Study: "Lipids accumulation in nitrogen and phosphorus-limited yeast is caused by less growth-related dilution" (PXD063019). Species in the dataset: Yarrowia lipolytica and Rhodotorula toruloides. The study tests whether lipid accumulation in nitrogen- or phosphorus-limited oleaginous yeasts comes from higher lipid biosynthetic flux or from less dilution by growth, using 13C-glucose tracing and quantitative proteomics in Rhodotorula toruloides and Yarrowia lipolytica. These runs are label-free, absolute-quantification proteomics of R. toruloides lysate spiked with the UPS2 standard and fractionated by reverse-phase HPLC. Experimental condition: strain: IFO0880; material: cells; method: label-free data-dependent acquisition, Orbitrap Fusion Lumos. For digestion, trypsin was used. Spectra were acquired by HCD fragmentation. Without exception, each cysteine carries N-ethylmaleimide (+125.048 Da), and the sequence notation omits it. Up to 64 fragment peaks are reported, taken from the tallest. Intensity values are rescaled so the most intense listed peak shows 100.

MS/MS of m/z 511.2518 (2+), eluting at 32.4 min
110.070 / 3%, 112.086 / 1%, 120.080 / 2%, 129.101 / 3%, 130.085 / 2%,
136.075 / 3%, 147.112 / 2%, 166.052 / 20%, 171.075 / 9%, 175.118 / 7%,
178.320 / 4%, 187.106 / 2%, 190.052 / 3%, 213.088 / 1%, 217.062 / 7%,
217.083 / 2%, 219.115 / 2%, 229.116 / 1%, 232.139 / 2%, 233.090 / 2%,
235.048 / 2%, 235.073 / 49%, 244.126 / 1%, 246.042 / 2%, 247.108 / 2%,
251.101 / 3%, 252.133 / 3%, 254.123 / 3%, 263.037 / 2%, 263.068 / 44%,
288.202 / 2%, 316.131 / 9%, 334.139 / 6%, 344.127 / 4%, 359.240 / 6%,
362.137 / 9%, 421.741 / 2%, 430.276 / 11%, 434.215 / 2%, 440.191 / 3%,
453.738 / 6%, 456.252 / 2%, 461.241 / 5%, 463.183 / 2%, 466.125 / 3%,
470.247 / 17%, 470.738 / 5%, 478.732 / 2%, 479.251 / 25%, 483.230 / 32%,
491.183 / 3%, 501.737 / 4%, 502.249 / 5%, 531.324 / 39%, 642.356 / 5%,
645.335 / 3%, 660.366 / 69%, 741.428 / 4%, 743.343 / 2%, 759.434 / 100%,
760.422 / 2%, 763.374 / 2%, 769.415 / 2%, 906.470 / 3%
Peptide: N[+0.9840]M[+15.9949]VETAAIR
Match probability: 0.99
Elemental formula: C41H72N12O16S; Explained intensity: 70%; Measured neutral mass: 1020.489 Da; Residues whose order the peaks leave open: none
Marked peaks: y1 at 175.118, y2 at 288.202, y3 at 359.240, y4 at 430.276, y5 at 531.324, y6 at 660.366, y7 at 759.434, y8 at 906.470, y8²⁺ at 453.738, b2 at 263.068, b3 at 362.137, b4 at 491.183, y6-H2O at 642.356, y7-H2O at 741.428, y8-CH4SO²⁺ at 421.741, b2-NH3 at 246.042, b3-H2O at 344.127, a2 at 235.073, a3 at 334.139, a4 at 463.183, prec-CH4SO²⁺ at 479.251, prec-H2O²⁺ at 502.249, internal-M[+15.9949]V-CO at 219.115, internal-VE at 229.116, internal-TAA at 244.126, internal-M[+15.9949]V at 247.108, Imm-R-NH3 at 112.086